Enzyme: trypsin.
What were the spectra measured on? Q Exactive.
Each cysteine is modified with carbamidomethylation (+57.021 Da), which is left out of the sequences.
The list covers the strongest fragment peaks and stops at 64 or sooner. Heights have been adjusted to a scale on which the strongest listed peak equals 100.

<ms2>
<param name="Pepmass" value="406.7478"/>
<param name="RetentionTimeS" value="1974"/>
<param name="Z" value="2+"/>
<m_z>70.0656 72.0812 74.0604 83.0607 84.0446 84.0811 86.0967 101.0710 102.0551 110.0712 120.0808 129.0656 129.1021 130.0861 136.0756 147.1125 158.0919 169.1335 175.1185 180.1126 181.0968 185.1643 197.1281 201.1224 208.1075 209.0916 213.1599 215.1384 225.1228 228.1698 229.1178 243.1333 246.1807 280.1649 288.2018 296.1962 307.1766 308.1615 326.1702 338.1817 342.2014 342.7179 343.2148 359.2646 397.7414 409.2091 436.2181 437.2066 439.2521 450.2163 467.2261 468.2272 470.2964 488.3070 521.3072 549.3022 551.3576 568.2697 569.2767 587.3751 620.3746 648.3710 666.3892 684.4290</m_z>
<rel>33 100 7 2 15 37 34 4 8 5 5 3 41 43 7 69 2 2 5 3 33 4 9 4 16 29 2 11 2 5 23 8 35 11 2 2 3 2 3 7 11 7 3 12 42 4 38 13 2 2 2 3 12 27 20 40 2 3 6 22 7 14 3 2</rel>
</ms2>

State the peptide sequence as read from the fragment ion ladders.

The precursor ion at m/z 406.7478 carries charge 2+, so its neutral mass is 811.481 Da.

Reading the y ions from the C-terminus, with water plus a proton (19.018) as the start:
y1 147.1125: +128.0947 = K
y2 246.1807: +99.0682 = V
y3 359.2646: +113.0839 = L/I
y4 488.3070: +129.0424 = E
y5 587.3751: +99.0681 = V
y6 684.4290: +97.0539 = P
From the end of the y ladder to the whole peptide (MH+): 128.06 = Q

Result: QPVEIVK, 811.480 Da (calculated). The steps do not tell L from I, so the letters chosen there are not shown by the ladders.

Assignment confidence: 99%
Fragment assignments: 70.0656: Imm-P, 72.0812: Imm-V, 84.0446: Imm-E-H2O, 84.0811: Imm-K-NH3, 86.0967: Imm-L/I, 101.0710: a1, 102.0551: Imm-E, 129.1021: y1-H2O, 130.0861: y1-NH3, 147.1125: y1, 169.1335: int. PV-CO, 185.1643: int. IV-CO, 197.1281: int. PV, 201.1224: int. VE-CO, 208.1075: b2-H2O, 209.0916: b2-NH3, 213.1599: int. IV, 215.1384: int. EI-CO, 225.1228: int. EI-H2O, 228.1698: y2-H2O, 229.1178: int. VE, 243.1333: int. EI, 246.1807: y2, 307.1766: b3-H2O, 308.1615: b3-NH3, 326.1702: int. PVE, 342.2014: int. VEI, 342.7179: y6++, 359.2646: y3, 397.7414: precursor-H2O++, 436.2181: b4-H2O, 437.2066: b4-NH3, 439.2521: int. PVEI, 470.2964: y4-H2O, 488.3070: y4, 549.3022: b5-H2O, 587.3751: y5, 648.3710: b6-H2O, 684.4290: y6